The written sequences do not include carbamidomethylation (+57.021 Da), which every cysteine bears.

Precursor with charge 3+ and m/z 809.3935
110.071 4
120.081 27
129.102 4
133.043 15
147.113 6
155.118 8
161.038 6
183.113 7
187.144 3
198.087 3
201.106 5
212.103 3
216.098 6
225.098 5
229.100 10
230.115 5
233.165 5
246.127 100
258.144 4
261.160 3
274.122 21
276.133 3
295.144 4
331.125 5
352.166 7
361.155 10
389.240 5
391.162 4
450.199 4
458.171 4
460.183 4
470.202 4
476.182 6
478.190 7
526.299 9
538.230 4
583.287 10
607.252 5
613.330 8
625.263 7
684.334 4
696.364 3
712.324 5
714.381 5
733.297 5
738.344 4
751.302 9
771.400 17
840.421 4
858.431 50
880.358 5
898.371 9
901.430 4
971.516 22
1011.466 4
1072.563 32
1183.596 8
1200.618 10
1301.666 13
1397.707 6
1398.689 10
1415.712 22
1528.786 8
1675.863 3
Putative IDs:
1. CLSDAGFFINTQTISGTSHIEK	0.99
Calculated monoisotopic mass: 2425.1584 Da; Explained intensity: 84%; Bond coverage: 17 of 21; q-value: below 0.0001; Source protein: Pectin acetylesterase (A0A3Q7HJU0); Location: 321-342; Observed mass: 2425.159 Da; Order not fixed by the main ion series: C1-L2, A5-F7, I20-E21
Annotation: 246.13 [a2] | 858.43 [y8] | 1072.56 [y10] | 120.08 [immonium F] | 1415.71 [y13] | 971.52 [y9] | 274.12 [b2] | 771.40 [y7] | 133.04 [a1] | 1301.67 [y12] | 361.16 [b3] | 1398.69 [y13-NH3] | 1200.62 [y11] | 526.30 [y4] | 751.30 [b7] | 898.37 [b8] | 1183.60 [y11-NH3] | 1528.79 [y14] | 613.33 [y5] | 352.17 [internal-GFF] | 216.10 [internal-NT] | 476.18 [b4] | 1397.71 [y13-H2O] | 147.11 [y1] | 733.30 [b7-H2O] | 880.36 [b8-H2O] | 225.10 [internal-SH] | 230.12 [internal-TQ] | 331.13 [internal-SDAG] | 233.17 [internal-FI-CO] | 714.38 [y6] | 389.24 [y3] | 258.14 [y2-H2O] | 1011.47 [b9] | 458.17 [b4-H2O] | 840.42 [y8-H2O] | 391.16 [internal-DAGF] | 129.10 [y1-H2O] | 295.14 [internal-FF] | 110.07 [immonium H] | 696.36 [y6-H2O] | 261.16 [internal-FI] | 212.10 [internal-TQ-H2O] | 1675.86 [y15] | 276.13 [internal-AGF] | 198.09 [internal-NT-H2O]

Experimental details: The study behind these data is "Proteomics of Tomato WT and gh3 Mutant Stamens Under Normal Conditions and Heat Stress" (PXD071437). The sample derives from Solanum lycopersicum. Sample details: strain: Micro-Tom; material: stamens from 10 mm floral buds. The proteins had been digested by trypsin. MS/MS acquired on Q Exactive.